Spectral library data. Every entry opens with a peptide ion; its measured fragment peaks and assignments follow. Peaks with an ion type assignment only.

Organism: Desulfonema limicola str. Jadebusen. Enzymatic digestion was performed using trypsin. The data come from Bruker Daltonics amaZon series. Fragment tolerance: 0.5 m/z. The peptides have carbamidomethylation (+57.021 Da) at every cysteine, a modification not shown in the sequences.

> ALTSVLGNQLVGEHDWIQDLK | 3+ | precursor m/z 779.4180
2051.3	11.7 "y18"
1077.0	4.4 "y19^2"
1039.0	3.6 "b19^2"
982.6	17.4 "y17^2"
932.8	100.0 "y16^2"
876.5	53.3 "y15^2"
773.8	90.3 "parent-H2O^3"
759.0	2.9 "b15-H2O^2"
756.6	5.5 "b8"
718.3	14.1 "y19^3 or y12-H2O^2"
670.3	12.0 "y11^2"
624.4	3.5 "b7-H2O"
620.9	24.0 "y10^2"
599.5	4.5 "y5-NH3"
592.6	4.8 "y9^2"
585.5	17.8 "b6"
567.3	16.0 "b6-H2O"
528.1	12.3 "y8^2 or y13^3"
472.3	11.3 "b5"
454.2	14.1 "b5-H2O"
Assignment confidence: 0.99

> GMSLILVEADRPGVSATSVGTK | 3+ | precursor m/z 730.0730
1596.9	62.9 "b16"
1579.0	40.3 "b16-H2O"
1186.8	10.9 "b11 13C"
1185.9	18.9 "b11"
1167.8	6.5 "b11-H2O"
1029.6	18.6 "b10"
1021.4	6.3 "b21^2"
1004.8	25.1 "y11 13C"
1003.7	39.6 "y11"
1000.6	12.1 "y20^2"
971.0	23.3 "b20^2"
914.7	13.9 "b9"
891.6	13.8 "y18-H2O^2"
787.6	17.5 "y16^2"
754.7	12.8 "b15-H2O^2"
750.5	22.4 "y8"
724.3	100.0 "parent-H2O^3"
720.1	28.3 "b14^2"
714.4	13.1 "b7"
663.7	17.7 "y7"
637.9	43.7 "y13^2"
615.5	9.7 "b6"
593.4	84.5 "b11^2"
592.5	18.5 "y6"
580.3	29.8 "y12^2"
502.5	51.7 "y11^2 or b5"
404.4	7.3 "y4"
Assignment confidence: 0.99

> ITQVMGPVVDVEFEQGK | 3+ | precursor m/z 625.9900
1416.0	65.0 "b13"
1268.6	27.6 "b12"
1040.7	29.6 "b10"
836.9	35.5 "b15^2"
831.6	21.9 "y15^2"
773.3	27.3 "b14^2"
767.5	22.1 "y14^2"
737.5	46.7 "y6"
717.9	39.3 "y13^2"
652.3	50.4 "y12^2"
620.4	100.0 "parent-H2O^3"
573.4	32.3 "b5"
476.3	24.9 "y8^2"
Assignment confidence: 0.99

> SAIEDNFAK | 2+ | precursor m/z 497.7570
848.6	3.4 "b8"
836.5	36.8 "y7"
831.4	7.0 "b8-NH3"
777.6	2.0 "b7"
723.5	49.9 "y6"
594.4	17.5 "y5"
479.4	7.2 "y4"
418.8	100.0 "y7^2"
401.1	10.2 "b4"
383.3	2.9 "b4-H2O"
272.1	16.4 "b3"
218.2	2.2 "y2"
159.0	8.7 "b2"
147.1	4.9 "y1"
131.0	4.8 "a2"
Assignment confidence: 0.99